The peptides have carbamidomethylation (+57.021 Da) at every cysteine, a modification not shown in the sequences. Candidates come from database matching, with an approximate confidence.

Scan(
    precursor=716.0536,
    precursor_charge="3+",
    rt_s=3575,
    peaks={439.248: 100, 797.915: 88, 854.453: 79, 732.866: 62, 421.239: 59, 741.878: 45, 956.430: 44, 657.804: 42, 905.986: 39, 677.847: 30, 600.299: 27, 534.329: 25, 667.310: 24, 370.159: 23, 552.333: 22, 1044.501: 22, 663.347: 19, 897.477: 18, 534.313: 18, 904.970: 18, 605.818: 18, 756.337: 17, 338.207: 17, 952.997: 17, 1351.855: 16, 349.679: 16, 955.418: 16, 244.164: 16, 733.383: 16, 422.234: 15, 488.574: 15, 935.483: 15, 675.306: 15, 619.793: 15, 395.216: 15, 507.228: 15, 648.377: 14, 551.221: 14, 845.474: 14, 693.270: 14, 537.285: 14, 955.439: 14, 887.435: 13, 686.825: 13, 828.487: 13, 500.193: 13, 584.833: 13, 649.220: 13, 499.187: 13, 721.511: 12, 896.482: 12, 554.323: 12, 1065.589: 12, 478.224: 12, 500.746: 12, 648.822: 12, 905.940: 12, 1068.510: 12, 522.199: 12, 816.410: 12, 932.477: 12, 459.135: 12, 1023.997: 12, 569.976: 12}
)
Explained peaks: 244.164 y2 +PK; 932.477 y9; 648.822 y12(2+) +VHQ; 797.915 y15(2+) +LQG; 854.453 y16(2+) +L; 904.970 y17(2+) +T; 338.207 b3 +[Glu->pyro-Glu]-EIL; 439.248 b4 +T; 552.333 b5 +L; 732.866 y14-NH3(2+); 896.482 y17-NH3(2+); 952.997 y18-NH3(2+); 421.239 b4-H2O; 534.329 b5-H2O; 663.347 b13-NH3(2+)
Suggested sequence: [Glu->pyro-Glu]-EILTLLQGVHQGAGFQDIPK [40%]; none of these [60%]

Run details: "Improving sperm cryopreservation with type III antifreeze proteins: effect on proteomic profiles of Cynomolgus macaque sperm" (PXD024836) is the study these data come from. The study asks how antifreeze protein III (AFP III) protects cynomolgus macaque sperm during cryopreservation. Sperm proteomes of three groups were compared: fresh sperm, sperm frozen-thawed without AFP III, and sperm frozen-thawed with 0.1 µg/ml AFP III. Conditions of this sample: organism: Macaca fascicularis; material: sperm. Enzymatic digestion was performed using trypsin. Data were collected on timsTOF Pro.